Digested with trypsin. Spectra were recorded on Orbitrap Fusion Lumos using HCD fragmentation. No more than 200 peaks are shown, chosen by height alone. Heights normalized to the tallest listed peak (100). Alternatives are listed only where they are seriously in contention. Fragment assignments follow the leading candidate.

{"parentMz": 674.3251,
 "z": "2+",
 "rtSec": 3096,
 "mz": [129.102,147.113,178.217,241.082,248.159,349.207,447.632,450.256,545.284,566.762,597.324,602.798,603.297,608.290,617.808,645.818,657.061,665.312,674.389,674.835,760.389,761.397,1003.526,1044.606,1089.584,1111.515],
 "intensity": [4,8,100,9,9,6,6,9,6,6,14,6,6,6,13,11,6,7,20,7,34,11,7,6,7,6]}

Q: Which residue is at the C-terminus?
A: Lysine, i.e. K.

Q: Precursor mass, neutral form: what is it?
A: The m/z less the proton mass (1.00728), all multiplied by 2, is 1346.636 Da.

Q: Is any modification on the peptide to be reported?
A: Yes, modified as follows: acetylation on the N-terminus and a diglycine remnant of ubiquitin on K4.

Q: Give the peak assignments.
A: y1-H2O+ 129.10, y1+ 147.11, b2-H2O+ 241.08, y2+ 248.16, y3+ 349.21, y4+ 450.26, y8++ 545.28, y5+ 597.32, y9++ 602.80, y9++ M+1 603.30, precursor-H2O++ 665.31, y6+ 760.39, y6+ M+1 761.40

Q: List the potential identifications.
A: [Acetyl]-TDSK[GG]YFTTTK, 99%

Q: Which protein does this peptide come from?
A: AP-1 complex subunit beta-1 (AP1B1, Q10567), residues 2 to 11.

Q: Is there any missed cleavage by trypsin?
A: No site was missed.

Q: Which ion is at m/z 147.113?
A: The ion y1+ accounts for m/z 147.113: the last residue (K), charge 1+.

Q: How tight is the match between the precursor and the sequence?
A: Referenced to the computed m/z of 674.3250, the error is +0.2 ppm.